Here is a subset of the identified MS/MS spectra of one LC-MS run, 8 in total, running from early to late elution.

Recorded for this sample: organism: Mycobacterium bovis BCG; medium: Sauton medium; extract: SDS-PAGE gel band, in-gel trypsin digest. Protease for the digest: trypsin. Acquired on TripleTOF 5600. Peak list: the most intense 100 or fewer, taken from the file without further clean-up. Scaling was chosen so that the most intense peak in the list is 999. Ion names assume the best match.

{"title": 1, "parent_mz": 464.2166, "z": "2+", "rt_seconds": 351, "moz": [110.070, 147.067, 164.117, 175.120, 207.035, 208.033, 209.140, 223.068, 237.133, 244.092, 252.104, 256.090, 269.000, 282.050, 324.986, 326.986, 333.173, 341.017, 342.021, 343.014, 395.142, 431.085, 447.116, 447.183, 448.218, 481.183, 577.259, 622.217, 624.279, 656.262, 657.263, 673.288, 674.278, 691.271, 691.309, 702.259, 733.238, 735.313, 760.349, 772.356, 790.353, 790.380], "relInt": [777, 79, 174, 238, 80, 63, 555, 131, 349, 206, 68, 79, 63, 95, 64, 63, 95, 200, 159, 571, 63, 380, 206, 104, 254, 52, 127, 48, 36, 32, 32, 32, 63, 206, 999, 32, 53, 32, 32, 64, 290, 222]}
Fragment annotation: 110.07 Imm-H; 175.12 y1; 209.14 a2; 237.13 b2; 244.09 internal NE; 333.17 b3-18; 448.22 y4; 577.26 y5; 624.28 b6; 673.29 y6-18; 674.28 y6-17; 691.31 y6; 735.31 b7-18; 772.36 y7-18; 790.38 y7
Call: HVNEGSER
How sure: near certain
Alternatives: nothing close
Monoisotopic mass: 926.4206 Da; Matched intensity: 54%; Cleavages seen: 6 of 7; Order not fixed by the main ion series: G5-S6

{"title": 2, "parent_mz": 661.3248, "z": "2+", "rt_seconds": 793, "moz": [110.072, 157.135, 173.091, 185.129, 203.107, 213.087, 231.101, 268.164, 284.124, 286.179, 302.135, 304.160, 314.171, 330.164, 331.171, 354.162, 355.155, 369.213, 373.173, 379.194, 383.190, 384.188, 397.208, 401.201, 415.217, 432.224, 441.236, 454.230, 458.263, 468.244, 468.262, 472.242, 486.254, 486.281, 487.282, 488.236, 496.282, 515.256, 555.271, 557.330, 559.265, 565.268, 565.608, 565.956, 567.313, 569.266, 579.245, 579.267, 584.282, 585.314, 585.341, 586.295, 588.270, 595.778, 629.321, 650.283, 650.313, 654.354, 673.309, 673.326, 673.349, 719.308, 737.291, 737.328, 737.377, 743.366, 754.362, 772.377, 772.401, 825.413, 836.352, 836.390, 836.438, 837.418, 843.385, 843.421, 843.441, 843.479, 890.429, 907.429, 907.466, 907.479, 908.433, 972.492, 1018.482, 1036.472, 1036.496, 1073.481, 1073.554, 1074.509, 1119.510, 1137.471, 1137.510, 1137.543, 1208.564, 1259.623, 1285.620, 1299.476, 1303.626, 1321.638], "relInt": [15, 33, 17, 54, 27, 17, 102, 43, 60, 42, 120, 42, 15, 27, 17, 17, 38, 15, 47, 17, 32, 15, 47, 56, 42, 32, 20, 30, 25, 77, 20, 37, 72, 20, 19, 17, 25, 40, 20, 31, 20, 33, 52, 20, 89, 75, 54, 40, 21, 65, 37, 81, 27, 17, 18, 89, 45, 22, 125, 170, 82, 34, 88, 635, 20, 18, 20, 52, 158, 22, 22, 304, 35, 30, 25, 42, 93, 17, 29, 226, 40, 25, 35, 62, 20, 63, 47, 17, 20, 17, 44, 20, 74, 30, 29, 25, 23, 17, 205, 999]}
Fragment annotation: 157.14 a2; 185.13 b2; 268.16 b3-18; 284.12 internal ATE-18; 286.18 b3; 302.14 internal ATE; 304.16 y2; 373.17 internal ATEA; 397.21 b4-18; 401.20 internal TEAV; 415.22 b4; 432.22 y3; 454.23 y8^2+; 458.26 a5; 468.24 b5-18; 486.25 b5; 515.26 y4-64; 557.33 a6; 567.31 b6-18; 569.27 y10^2+; 579.25 y4; 585.31 b6; 586.30 y5-64; 595.78 y11-18^2+; 629.32 parent-64^2+; 650.28 y5; 654.35 b7-18; 673.33 y6-64; 719.31 y6-18; 737.33 y6; 743.37 b8; 772.40 y7-64; 836.39 y7; 843.42 y8-64; 890.43 b9; 907.43 y8; 908.43 y8 M+1; 1018.48 b10; 1036.47 y9; 1119.51 y10-18; 1137.51 y10; 1208.56 y11; 1321.64 parent
Call: LATEAVSAM[Oxidation]QER
How sure: near certain
Alternatives: nothing close
Monoisotopic mass: 1320.6344 Da; Matched intensity: 68%; Cleavages seen: 10 of 11; Order not fixed by the main ion series: E11-R12

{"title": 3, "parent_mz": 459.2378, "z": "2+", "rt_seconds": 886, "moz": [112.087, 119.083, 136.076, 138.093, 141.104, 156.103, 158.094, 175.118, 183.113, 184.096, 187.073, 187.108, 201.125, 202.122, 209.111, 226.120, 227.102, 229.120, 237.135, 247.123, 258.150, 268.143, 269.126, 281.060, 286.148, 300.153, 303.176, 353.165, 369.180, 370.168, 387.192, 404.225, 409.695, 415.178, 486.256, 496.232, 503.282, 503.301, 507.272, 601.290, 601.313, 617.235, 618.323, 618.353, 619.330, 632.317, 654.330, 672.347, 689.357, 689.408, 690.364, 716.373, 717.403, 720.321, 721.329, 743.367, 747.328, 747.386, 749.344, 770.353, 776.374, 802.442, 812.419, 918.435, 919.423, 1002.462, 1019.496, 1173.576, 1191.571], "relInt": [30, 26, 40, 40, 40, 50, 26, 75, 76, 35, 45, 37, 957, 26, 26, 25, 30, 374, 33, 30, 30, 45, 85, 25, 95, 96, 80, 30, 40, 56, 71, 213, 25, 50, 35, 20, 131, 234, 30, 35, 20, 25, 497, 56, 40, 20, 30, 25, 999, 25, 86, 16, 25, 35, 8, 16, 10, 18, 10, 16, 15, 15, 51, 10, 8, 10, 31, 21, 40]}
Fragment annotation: 112.09 Imm-R-17; 158.09 y1-17; 175.12 y1; 187.07 internal AD; 201.13 a2; 229.12 b2; 286.15 y2-17; 300.15 b3; 303.18 y2; 387.19 y3-17; 404.23 y3; 415.18 b4; 486.26 y4-17; 496.23 b5-18; 503.30 y4; 601.29 y5-17; 618.32 y5; 619.33 y5 M+1; 672.35 y6-17; 689.36 y6; 690.36 y6 M+1; 743.37 b7; 802.44 y7
Call: DLADVTQR
How sure: near certain
Alternatives: nothing close
Monoisotopic mass: 916.4614 Da; Matched intensity: 73%; Cleavages seen: 7 of 7; Order not fixed by the main ion series: none

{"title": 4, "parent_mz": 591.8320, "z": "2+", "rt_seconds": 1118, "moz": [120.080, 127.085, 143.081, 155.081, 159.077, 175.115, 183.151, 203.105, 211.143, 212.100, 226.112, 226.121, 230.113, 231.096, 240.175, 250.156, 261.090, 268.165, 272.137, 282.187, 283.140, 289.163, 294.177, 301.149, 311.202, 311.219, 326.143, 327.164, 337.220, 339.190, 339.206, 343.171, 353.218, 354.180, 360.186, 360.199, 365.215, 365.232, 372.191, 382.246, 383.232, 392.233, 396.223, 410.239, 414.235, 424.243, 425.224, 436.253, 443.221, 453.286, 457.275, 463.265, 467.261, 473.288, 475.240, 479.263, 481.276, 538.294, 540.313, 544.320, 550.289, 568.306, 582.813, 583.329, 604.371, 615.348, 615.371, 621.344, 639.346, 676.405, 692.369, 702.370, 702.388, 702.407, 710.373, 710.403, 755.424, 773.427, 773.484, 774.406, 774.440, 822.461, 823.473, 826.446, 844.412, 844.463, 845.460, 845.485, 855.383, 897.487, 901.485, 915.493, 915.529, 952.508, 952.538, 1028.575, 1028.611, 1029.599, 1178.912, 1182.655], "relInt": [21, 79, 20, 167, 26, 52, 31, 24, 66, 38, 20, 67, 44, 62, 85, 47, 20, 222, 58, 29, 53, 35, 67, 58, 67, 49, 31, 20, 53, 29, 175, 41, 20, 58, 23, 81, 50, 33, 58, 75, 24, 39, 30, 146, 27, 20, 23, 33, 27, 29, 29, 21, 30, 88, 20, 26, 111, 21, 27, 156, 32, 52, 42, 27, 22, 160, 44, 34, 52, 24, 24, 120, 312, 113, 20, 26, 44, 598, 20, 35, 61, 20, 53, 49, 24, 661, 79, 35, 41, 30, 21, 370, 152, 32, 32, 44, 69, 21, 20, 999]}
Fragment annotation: 127.09 a2; 143.08 internal AA; 155.08 b2; 159.08 internal AS; 175.12 y1; 183.15 internal PL-28; 211.14 internal PL; 212.10 internal AAS-18; 230.11 internal AAS; 240.18 a3; 250.16 b3-18; 268.17 b3; 272.14 y2-17; 289.16 y2; 301.15 internal AAAS; 311.20 a4; 339.21 b4; 343.17 y3-17; 353.22 internal PLAA; 360.20 y3; 382.25 a5; 392.23 b5-18; 410.24 b5; 453.29 a6; 463.27 b6-18; 473.29 y4; 481.28 b6; 540.31 a7; 544.32 y5; 550.29 b7-18; 568.31 b7; 582.81 parent-18^2+; 583.33 parent-17^2+; 615.35 y6; 621.34 b8-18; 639.35 b8; 692.37 b9-18; 702.39 y7; 710.37 b9; 755.42 y8-18; 773.43 y8; 774.44 y8 M+1; 823.47 b10; 826.45 y9-18; 844.46 y9; 845.46 y9 M+1; 897.49 y10-18; 915.49 y10; 1028.58 y11; 1182.66 parent
Call: GPLAAASAAIANR
How sure: near certain
Alternatives: nothing close
Monoisotopic mass: 1181.6517 Da; Matched intensity: 75%; Cleavages seen: 11 of 12; Order not fixed by the main ion series: G1-P2

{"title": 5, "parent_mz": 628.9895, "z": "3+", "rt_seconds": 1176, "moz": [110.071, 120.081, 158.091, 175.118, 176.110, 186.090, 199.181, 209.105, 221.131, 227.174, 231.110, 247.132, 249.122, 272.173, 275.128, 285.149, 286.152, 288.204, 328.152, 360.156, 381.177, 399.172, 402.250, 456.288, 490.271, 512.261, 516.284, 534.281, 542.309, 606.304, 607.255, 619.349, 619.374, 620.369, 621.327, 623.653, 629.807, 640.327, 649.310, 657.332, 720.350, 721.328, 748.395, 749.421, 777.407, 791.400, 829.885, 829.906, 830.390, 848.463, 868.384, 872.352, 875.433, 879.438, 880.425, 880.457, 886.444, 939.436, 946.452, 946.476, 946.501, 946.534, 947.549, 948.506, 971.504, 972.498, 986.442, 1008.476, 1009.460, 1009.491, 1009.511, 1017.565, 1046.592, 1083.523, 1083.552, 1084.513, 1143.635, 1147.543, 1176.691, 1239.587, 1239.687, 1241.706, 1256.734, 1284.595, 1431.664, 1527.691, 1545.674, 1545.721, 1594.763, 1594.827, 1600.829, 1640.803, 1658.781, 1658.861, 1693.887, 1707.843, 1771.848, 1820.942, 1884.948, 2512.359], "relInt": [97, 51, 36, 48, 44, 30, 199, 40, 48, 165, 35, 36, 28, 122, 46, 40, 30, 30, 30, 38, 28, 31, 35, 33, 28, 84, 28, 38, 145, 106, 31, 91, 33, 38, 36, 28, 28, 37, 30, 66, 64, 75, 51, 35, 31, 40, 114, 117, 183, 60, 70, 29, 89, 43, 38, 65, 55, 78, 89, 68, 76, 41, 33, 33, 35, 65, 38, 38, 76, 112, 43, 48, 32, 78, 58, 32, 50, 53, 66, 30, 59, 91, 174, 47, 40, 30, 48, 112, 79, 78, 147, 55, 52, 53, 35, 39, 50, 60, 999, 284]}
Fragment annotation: 110.07 Imm-H; 120.08 Imm-F; 158.09 y1-17; 175.12 y1; 199.18 a2; 227.17 b2; 288.20 y2; 399.17 internal NFH; 402.25 y4; 512.26 internal LNFH; 542.31 y6-64; 606.30 y6; 640.33 b11^2+; 657.33 y7-64; 721.33 y7; 829.91 y15^2+; 868.38 y8; 875.43 y9-64; 886.44 y16^2+; 939.44 y9; 946.48 y10-64; 946.53 b8; 947.55 b8 M+1; 1017.57 b9; 1083.52 y11-64; 1084.51 y11-64 M+1; 1147.54 y11; 1284.60 y12; 1431.66 y13; 1527.69 y14-18; 1545.72 y14; 1640.80 y15-18; 1658.78 y15; 1771.85 y16; 1884.95 parent
Call: LLLNFHHAAFDGM[Oxidation]GGLR
How sure: near certain
Alternatives: nothing close
Monoisotopic mass: 1883.9465 Da; Matched intensity: 47%; Cleavages seen: 13 of 16; Order not fixed by the main ion series: H7-A8, G12-M13
Likely interfering peptide: FTEMEYAIPR, charge 2, m/z 628.80; its peaks: 249.12 b2; 272.17 y2; 456.29 y4; 619.35 y5; 748.40 y6; 872.35 b7; 879.44 y7; 1008.48 y8

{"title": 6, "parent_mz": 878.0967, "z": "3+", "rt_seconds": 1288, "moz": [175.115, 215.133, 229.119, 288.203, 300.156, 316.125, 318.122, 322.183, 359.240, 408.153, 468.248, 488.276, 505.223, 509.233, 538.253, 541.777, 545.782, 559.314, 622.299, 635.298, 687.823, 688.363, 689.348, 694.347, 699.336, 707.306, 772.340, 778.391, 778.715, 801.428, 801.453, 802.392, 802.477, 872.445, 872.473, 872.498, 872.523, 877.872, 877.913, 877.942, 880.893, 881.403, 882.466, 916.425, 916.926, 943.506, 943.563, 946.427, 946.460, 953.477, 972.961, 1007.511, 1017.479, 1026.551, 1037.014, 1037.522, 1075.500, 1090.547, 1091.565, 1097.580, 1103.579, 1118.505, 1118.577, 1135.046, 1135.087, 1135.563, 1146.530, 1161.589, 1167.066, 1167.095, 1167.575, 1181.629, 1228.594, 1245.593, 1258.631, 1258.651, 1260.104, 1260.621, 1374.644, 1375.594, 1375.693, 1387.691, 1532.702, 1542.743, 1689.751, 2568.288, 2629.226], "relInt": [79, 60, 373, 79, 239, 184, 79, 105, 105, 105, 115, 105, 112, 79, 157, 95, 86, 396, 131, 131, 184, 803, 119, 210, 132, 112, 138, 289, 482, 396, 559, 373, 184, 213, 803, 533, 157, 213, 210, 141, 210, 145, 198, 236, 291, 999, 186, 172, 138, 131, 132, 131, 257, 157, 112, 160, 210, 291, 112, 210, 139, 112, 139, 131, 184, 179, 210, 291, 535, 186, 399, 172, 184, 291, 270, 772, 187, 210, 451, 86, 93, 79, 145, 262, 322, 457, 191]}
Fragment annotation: 175.12 y1; 229.12 b2; 288.20 y2; 300.16 b3; 359.24 y3; 408.15 internal PYM[Oxidation]; 488.28 y4; 509.23 b9^2+; 545.78 y10^2+; 559.31 y5; 687.82 b12^2+; 688.36 y6; 694.35 y13^2+; 707.31 b6; 778.39 y21^3+; 778.72 y21^3+ M+1; 801.45 y7; 872.45 parent-17^3+; 872.47 y8; 880.89 b16^2+; 881.40 b16^2+ M+1; 916.43 b17^2+; 916.93 b17^2+ M+1; 943.51 y9; 953.48 b9-64; 972.96 b18^2+; 1017.48 b9; 1026.55 y10-64; 1037.01 y19^2+; 1037.52 y19^2+ M+1; 1090.55 y10; 1091.57 y10 M+1; 1097.58 y11-64; 1161.59 y11; 1167.07 y21^2+; 1167.58 y21^2+ M+1; 1228.59 b11-17; 1245.59 b11; 1258.65 y12; 1260.10 y23^2+; 1260.62 y23^2+ M+1; 1374.64 b12; 1387.69 y13; 1542.74 b14; 1689.75 b15
Call: IDAPYM[Oxidation]RPGLDEPAM[Oxidation]AALEAEALR
How sure: near certain
Alternatives: nothing close
Monoisotopic mass: 2631.2673 Da; Matched intensity: 63%; Cleavages seen: 19 of 23; Order not fixed by the main ion series: P4-Y5, R7-G9, L10-D11

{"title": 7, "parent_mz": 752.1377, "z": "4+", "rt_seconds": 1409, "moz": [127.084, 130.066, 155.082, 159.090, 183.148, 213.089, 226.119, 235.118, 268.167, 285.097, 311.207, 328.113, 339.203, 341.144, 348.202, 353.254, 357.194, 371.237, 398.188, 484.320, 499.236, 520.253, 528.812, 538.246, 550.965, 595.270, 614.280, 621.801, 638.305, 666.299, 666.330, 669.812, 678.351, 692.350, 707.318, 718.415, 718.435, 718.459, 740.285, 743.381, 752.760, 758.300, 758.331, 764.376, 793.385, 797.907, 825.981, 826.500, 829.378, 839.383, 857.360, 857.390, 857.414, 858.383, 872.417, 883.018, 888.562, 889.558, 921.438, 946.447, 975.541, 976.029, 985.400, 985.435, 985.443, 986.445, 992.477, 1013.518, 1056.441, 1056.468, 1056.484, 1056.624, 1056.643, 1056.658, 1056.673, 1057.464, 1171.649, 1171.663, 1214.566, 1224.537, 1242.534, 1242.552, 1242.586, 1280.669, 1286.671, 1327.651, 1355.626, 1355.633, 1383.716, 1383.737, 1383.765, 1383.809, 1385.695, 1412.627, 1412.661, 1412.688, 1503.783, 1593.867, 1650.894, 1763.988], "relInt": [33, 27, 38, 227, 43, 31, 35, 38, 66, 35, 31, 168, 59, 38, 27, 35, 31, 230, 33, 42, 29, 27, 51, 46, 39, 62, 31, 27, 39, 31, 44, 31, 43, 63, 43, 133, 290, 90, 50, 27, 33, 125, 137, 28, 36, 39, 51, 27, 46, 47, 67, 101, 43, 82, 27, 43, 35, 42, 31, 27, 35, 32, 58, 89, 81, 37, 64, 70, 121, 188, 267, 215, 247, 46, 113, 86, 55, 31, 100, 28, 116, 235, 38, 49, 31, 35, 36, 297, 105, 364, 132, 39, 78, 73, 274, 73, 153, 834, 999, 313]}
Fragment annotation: 127.08 internal GP-28; 155.08 internal GP; 159.09 Imm-W; 213.09 internal PD; 226.12 internal PAG; 235.12 internal PH; 268.17 internal LGP; 285.10 b2; 311.21 y5^2+; 328.11 internal PDD; 339.20 internal PAGL; 341.14 internal DPAG; 348.20 internal LPH; 357.19 internal WLG; 371.24 y3; 398.19 b3; 484.32 y4; 499.24 b4; 528.81 y10^2+; 538.25 internal PLPDD; 550.97 y16^3+; 614.28 b5; 621.80 b11^2+; 669.81 b12-17^2+; 678.35 b12^2+; 692.35 y13^2+; 718.44 y6; 740.29 b7-18; 758.30 b7; 793.39 b8-64; 825.98 y16^2+; 829.38 a8; 839.38 b8-18; 857.39 b8; 858.38 b8 M+1; 888.56 y8; 921.44 b9-64; 975.54 y18^2+; 976.03 y18^2+ M+1; 985.44 b9; 986.45 b9 M+1; 992.48 b10-64; 1056.48 b10; 1056.62 y10; 1171.66 y11; 1214.57 a11; 1224.54 b11-18; 1242.55 b11; 1286.67 y12; 1327.65 a12; 1355.63 b12; 1383.74 y13; 1412.66 b13; 1593.87 y15; 1650.89 y16; 1763.99 y17
Call: HM[Oxidation]LTDSGVQAWLGPLPDDPAGLPHIPVR
How sure: near certain
Alternatives: nothing close
Monoisotopic mass: 3004.5229 Da; Matched intensity: 68%; Cleavages seen: 20 of 27; Order not fixed by the main ion series: H1-M2, S6-G7, P14-L15, P19-A20, G21-L22, P26-R28

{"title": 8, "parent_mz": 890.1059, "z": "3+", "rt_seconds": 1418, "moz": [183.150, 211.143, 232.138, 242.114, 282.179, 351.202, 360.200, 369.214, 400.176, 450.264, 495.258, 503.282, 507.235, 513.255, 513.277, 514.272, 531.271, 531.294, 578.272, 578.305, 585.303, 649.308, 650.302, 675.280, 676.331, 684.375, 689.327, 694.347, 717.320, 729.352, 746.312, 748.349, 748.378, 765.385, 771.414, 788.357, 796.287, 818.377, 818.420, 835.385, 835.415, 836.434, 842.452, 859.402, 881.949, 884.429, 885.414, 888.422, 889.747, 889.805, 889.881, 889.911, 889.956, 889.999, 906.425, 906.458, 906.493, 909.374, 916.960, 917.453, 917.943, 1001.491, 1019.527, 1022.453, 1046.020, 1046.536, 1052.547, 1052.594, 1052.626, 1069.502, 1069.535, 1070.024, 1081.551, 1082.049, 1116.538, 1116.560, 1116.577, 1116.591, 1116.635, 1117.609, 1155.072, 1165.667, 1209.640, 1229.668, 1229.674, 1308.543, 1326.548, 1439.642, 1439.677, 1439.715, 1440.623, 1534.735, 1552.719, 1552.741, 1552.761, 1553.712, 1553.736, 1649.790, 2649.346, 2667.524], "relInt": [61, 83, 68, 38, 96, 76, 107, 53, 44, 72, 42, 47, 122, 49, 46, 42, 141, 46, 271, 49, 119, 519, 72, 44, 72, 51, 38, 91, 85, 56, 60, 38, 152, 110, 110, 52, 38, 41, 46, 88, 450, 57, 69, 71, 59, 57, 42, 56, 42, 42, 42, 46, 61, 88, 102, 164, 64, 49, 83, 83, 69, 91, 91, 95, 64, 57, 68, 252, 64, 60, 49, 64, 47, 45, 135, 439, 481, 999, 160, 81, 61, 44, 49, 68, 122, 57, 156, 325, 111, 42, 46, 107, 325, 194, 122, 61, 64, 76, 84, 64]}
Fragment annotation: 183.15 internal LP-28; 211.14 internal LP; 232.14 y2; 242.11 b3-18; 282.18 internal PLA; 360.20 y3; 369.21 internal PLAS; 400.18 b5-18; 503.28 a6; 507.24 y4; 513.28 b6-18; 514.27 y5-64; 531.27 b6; 578.27 y5; 585.30 y6-64; 649.31 y6; 650.30 y6 M+1; 676.33 b7-18; 684.38 y7-64; 694.35 b7; 748.38 y7; 765.39 b8; 771.41 y8-64; 818.38 y8-17; 818.42 b9-18; 835.42 y8; 836.43 b9; 842.45 y9-64; 888.42 y17^2+; 906.46 y9; 916.96 y18^2+; 917.45 y18^2+ M+1; 917.94 y18^2+ M+2; 1001.49 y10-18; 1019.53 y10; 1052.59 y11-64; 1069.54 y21^2+; 1070.02 y21^2+ M+1; 1116.58 y11; 1165.67 y12-64; 1229.67 y12; 1308.54 b14-18; 1326.55 b14; 1439.64 b15; 1440.62 b15 M+1; 1534.74 b16-18; 1552.74 b16; 1553.74 b16 M+1; 1649.79 b17
Call: TSATGIYAAGDC[Carbamidomethyl]TGLLPLASVAAM[Oxidation]QGR
How sure: near certain
Alternatives: nothing close
Monoisotopic mass: 2667.2996 Da; Matched intensity: 54%; Cleavages seen: 17 of 26; Order not fixed by the main ion series: T1-I6, D11-G14, G26-R27